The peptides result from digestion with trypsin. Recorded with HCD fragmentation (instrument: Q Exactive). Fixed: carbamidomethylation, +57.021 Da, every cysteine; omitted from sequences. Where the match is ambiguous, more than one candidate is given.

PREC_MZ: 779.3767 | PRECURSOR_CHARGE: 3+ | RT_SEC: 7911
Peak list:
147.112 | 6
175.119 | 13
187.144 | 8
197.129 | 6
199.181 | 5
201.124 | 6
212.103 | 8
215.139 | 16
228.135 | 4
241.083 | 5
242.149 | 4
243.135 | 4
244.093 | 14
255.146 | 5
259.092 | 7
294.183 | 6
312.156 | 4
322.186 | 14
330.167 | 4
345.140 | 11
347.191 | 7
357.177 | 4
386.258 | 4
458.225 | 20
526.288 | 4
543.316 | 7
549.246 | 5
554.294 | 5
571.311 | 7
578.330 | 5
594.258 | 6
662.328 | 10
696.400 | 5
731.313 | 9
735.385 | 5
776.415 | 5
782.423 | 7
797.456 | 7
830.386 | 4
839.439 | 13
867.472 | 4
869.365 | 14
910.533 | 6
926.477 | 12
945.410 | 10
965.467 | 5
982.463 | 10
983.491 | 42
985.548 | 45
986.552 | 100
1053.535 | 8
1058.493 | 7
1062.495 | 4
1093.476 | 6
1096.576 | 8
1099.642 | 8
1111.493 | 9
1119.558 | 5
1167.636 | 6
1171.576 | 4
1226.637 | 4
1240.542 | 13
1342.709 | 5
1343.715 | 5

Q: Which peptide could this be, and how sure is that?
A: FSKDFEDIEEIGSGGFGQVFK 99%

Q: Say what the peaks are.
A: 147.112 (y_1), 197.129 (y_3²⁺), 294.183 (y_2), 578.330 (y_5), 782.423 (y_7), 839.439 (y_8), 869.365 (b_7), 926.477 (y_9), 965.467 (y_10-H2O), 982.463 (b_8), 983.491 (y_10), 1093.476 (b_9-H2O), 1096.576 (y_11), 1111.493 (b_9), 1240.542 (b_10)
Likely also present: LRLPTDTLQELLDVHSACEK/3 at m/z 780.07, with 594.258 (y_5), 696.400 (b_6), 731.313 (y_6), 797.456 (b_7), 830.386 (y_7), 910.533 (b_8), 945.410 (y_8), 1058.493 (y_9), 1167.636 (b_10), 1171.576 (y_10)